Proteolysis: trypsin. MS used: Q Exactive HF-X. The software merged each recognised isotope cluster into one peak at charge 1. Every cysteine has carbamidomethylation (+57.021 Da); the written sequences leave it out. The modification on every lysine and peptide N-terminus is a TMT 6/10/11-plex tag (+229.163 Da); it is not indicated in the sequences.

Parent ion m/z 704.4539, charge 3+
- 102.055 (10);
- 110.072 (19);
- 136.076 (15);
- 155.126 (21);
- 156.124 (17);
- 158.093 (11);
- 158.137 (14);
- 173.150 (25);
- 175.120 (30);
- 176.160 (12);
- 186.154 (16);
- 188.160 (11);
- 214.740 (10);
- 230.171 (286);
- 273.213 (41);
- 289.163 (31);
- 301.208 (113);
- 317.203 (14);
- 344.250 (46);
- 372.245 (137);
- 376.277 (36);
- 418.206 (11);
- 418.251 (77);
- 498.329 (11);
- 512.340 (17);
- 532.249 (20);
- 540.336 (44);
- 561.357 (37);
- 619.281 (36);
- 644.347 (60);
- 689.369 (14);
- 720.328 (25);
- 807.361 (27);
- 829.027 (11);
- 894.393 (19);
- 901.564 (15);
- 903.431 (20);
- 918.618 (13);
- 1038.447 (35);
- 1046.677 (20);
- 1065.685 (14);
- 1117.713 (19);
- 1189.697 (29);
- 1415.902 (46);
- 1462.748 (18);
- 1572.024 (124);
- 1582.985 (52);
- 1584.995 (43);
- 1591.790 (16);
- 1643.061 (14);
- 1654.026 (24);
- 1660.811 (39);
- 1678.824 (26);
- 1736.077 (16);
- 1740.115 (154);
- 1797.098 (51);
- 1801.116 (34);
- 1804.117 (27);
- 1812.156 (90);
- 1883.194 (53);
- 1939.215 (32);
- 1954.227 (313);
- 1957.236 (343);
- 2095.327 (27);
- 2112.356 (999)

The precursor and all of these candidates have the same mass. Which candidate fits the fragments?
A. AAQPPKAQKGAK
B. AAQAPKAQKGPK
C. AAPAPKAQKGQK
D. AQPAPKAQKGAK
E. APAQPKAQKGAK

C

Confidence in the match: almost certain, 99%
Matched peaks:
m/z 230.171: cleaved tag
m/z 273.213: a(1)
m/z 301.208: b(1)
m/z 344.250: a(2)
m/z 372.245: b(2)
m/z 376.277: y(1)
m/z 512.340: a(4)
m/z 540.336: b(4)
m/z 561.357: y(3)
m/z 918.618: y(4)
m/z 1046.677: y(5)
m/z 1065.685: b(7)
m/z 1117.713: y(6)
m/z 1572.024: y(8)
m/z 1643.061: y(9)
m/z 1736.077: b(11)
m/z 1740.115: y(10)